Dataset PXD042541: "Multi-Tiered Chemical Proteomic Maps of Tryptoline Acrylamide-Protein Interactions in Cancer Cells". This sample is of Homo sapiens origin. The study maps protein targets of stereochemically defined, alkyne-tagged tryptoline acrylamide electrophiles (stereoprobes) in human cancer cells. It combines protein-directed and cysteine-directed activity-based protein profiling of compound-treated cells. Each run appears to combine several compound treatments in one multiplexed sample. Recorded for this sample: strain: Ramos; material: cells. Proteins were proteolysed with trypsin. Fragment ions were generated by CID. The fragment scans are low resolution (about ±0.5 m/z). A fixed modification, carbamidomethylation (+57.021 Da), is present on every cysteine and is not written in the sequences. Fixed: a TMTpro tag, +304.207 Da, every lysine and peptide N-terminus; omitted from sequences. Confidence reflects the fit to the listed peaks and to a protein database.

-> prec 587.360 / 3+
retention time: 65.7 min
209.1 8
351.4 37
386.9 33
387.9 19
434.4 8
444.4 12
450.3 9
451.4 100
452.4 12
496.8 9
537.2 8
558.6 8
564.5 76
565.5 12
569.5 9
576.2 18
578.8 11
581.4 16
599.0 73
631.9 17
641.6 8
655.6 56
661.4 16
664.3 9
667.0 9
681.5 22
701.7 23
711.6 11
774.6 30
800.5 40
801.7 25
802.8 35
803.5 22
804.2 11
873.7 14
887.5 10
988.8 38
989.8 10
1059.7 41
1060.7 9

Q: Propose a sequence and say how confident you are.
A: EINLVDAHLK
Estimated probability: 99%

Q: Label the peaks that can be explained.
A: 351.4 -> y3²⁺, 386.9 -> y4²⁺, 434.4 -> b1 or y1-NH3, 444.4 -> y5²⁺, 451.4 -> y1, 452.4 -> y1 13C, 564.5 -> y2, 565.5 -> y2 13C, 581.4 -> precursor-H2O³⁺, 599.0 -> b8²⁺, 655.6 -> b9²⁺, 661.4 -> b3, 664.3 -> y9²⁺, 701.7 -> y3, 774.6 -> b4, 873.7 -> b5, 887.5 -> y5, 988.8 -> b6, 989.8 -> b6 13C, 1059.7 -> b7, 1060.7 -> b7 13C

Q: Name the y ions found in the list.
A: y1, y2, y3, y4, y5 and y9.

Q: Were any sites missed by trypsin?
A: Zero missed sites.

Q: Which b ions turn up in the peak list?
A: b3, b4, b5, b6, b7, b8 and b9.